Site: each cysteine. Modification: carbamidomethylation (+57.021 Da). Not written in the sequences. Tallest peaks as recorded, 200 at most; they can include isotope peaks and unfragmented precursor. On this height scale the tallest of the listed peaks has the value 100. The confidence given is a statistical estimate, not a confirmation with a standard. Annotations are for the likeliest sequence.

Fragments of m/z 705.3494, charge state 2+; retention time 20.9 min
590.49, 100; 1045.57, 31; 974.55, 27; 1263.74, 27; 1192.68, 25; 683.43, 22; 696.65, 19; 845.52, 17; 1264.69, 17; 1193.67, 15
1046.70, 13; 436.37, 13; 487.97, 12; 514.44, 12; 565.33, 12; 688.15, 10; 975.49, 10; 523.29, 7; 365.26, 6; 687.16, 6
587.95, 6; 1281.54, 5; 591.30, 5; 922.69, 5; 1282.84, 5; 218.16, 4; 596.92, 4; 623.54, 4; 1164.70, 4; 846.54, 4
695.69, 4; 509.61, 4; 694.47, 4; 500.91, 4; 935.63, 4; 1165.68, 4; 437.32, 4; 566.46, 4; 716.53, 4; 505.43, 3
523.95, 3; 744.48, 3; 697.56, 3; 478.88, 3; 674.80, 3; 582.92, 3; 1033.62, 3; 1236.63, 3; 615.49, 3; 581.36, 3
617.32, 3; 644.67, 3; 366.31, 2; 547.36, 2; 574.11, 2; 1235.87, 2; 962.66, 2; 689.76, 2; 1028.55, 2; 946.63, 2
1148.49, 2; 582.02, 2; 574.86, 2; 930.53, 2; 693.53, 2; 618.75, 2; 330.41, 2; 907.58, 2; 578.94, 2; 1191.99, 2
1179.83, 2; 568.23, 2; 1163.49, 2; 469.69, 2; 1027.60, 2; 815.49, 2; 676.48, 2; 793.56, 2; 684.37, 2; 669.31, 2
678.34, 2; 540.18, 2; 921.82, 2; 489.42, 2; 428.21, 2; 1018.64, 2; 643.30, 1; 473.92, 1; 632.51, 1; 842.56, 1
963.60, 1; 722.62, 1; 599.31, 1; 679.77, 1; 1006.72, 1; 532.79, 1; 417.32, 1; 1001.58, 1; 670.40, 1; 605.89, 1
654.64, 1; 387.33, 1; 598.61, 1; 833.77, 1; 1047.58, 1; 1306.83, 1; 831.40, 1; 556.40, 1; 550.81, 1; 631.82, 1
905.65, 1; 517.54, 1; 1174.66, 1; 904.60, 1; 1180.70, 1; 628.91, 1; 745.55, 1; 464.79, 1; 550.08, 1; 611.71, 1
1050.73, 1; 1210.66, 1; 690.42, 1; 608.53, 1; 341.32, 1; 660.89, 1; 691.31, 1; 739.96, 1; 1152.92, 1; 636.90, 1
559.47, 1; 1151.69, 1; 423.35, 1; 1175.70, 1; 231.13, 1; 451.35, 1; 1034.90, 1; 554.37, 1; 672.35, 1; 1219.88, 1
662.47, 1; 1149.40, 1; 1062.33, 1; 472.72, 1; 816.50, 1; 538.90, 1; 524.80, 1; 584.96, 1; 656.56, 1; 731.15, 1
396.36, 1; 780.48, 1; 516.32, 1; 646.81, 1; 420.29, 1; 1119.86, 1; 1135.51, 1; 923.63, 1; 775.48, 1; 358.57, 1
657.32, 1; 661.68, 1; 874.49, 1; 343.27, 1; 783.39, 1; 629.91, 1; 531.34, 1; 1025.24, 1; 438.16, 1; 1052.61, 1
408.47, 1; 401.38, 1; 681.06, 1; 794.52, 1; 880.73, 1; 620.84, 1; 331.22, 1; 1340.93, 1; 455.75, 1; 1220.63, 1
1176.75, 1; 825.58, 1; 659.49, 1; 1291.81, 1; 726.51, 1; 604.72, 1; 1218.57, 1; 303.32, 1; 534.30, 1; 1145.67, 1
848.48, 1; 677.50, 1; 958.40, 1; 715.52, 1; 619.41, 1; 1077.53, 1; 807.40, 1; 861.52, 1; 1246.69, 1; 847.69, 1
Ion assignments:
ion	m/z
y2 +AK	218.16
y3 +F	365.26
y4 +A	436.37
y5 +E	565.33
y6 +E	694.47
y8 +EV	922.69
y10^2 +TR	590.49
b5	617.32
b6 +V	716.53
b7 +E	845.52
b8 +E	974.55
b8^2	487.97
b9 +A	1045.57
b10 +F	1192.68
b11 +A	1263.74
y5-H2O	547.36
b9-NH3	1028.55
b9-H2O^2	514.44
a8	946.63
a10	1164.70
precursor-H2O^2	696.65
y4 M+1	437.32
y5 M+1	566.46
b7 M+1	846.54
y8 M+1	923.63
b8 M+1	975.49
b9 M+1	1046.70
b10 M+1	1193.67
b11 M+1	1264.69
Candidate: TETREVEEAFAK
ID confidence: high, 99%
Other candidates: nothing close
Mods: none | Chemical formula: C60H96N16O23 | Theoretical neutral mass: 1408.6834 Da | Bond coverage: 9 of 11 | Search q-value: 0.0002 | Source protein: Adenylosuccinate lyase (purB, Q99SX9) | Residues: 246-257 | Neutral mass: 1408.684 Da | Residues the ladder does not order: T1-E2, T3-R4

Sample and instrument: The sample under study is from Staphylococcus aureus. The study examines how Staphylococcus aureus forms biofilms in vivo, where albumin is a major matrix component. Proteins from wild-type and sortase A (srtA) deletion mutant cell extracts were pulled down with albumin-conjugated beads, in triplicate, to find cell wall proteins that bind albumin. Recorded for this sample: genotype: srtA deletion; treatment: albumin bait; extract: albumin pull-down. The digesting enzyme was trypsin. The instrument was LTQ Orbitrap Elite, and the fragmentation method was CID. Fragments were measured at unit resolution, so match them within 0.5 m/z.